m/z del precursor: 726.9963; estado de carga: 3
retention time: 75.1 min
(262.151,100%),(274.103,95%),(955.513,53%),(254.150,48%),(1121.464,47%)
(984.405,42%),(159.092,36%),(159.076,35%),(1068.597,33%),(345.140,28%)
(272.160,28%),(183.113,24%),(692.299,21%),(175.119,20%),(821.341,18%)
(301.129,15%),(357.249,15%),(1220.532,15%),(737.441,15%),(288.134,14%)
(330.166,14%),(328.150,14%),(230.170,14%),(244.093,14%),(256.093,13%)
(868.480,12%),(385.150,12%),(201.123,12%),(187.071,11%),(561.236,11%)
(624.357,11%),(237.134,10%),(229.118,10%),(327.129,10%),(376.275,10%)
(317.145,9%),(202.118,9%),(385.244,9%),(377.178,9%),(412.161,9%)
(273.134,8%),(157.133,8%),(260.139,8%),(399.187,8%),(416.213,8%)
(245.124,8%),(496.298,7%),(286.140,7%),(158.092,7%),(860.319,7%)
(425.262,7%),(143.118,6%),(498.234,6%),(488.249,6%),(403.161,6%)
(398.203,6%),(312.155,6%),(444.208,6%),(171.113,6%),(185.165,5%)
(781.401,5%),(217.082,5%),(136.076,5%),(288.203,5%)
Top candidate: TGDAVLDTWVHYEWEDSR, confident
Share of listed intensity explained: 65%
Backbone bonds with an ion: 12 of 17
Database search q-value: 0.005
Neutral mass: 2177.967 Da
Order not fixed by the main ion series: T1-G2, L6-W9, W14-E15
Fragment matches: 262.151 y2, 274.103 b3, 1121.464 y8, 984.405 y7, 159.092 W immonium, 159.076 b2, 345.140 b4, 692.299 y5, 175.119 y1, 821.341 y6, 301.129 internal HY, 1220.532 y9, 288.134 internal TW, 330.166 internal LDT, 244.093 internal GDA, 256.093 b3-H2O, 385.150 internal DTW-H2O, 201.123 internal LD-CO, 187.071 internal DA, 561.236 y8++, 237.134 internal VH, 229.118 internal LD, 327.129 b4-H2O, 317.145 a4, 377.178 y3, 273.134 internal HY-CO, 260.139 internal TW-CO, 416.213 a5, 245.124 y2-NH3, 286.140 internal DAV, 158.092 y1-NH3, 143.118 internal AV-CO, 403.161 internal DTW, 312.155 internal LDT-H2O, 444.208 b5, 171.113 internal AV, 217.082 internal DT, 136.076 Y immonium

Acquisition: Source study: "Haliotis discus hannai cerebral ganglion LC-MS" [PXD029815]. Sample source (organism): Haliotis discus hannai. Sample details: run type: fraction series; material: cerebral ganglion; time of day: 00:00 (group D) and 12:00 (group L) mixed in TMT set. The digest was prepared with trypsin. MS2 spectra: HCD, acquired on LTQ FT.